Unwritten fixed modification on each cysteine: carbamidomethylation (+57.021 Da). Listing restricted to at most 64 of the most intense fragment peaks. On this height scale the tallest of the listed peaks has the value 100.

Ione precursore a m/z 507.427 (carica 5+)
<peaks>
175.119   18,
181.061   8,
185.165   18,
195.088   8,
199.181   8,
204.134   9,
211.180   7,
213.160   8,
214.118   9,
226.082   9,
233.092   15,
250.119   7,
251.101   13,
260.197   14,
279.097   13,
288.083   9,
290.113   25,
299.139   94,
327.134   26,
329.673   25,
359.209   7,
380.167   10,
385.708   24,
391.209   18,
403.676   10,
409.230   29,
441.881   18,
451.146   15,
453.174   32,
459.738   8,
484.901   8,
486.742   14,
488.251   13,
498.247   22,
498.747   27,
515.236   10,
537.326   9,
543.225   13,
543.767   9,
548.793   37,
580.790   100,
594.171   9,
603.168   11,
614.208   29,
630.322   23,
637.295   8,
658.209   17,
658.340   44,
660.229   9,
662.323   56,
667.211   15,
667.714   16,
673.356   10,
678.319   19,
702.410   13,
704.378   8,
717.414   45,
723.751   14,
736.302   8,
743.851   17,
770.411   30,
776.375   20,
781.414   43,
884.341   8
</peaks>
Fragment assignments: 175.119 [y1] | 288.083 [internal-DGD] | 299.139 [a2] | 327.134 [b2] | 359.209 [y6-CH4SO^2] | 380.167 [internal-GQGH] | 391.209 [y6^2] | 409.230 [y3] | 441.881 [y11^3] | 451.146 [internal-YDGD] | 459.738 [y7^2] | 488.251 [y8^2] | 537.326 [y4] | 543.767 [y9-NH3^2] | 548.793 [y10-CH4SO^2] | 580.790 [y10^2] | 614.208 [b5] | 630.322 [y11-CH4SO^2] | 662.323 [y11^2] | 717.414 [y6-CH4SO] | 743.851 [y12^2] | 781.414 [y6] | 884.341 [b8]
Possible identities:
* YYDGDVGNYYYGQGHPM(+15.99)KPHR (99%)
Formula: C114H153N31O34S
Explained intensity: 51%
Precursor neutral mass: 2532.099 Da
Stretches of unproven order: D3-D5, V6-N8, G12-Q13, P16-M17, P19-H20

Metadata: The sample is from Homo sapiens. Recorded for this sample: strain: LoVo. The method of fragmentation was HCD.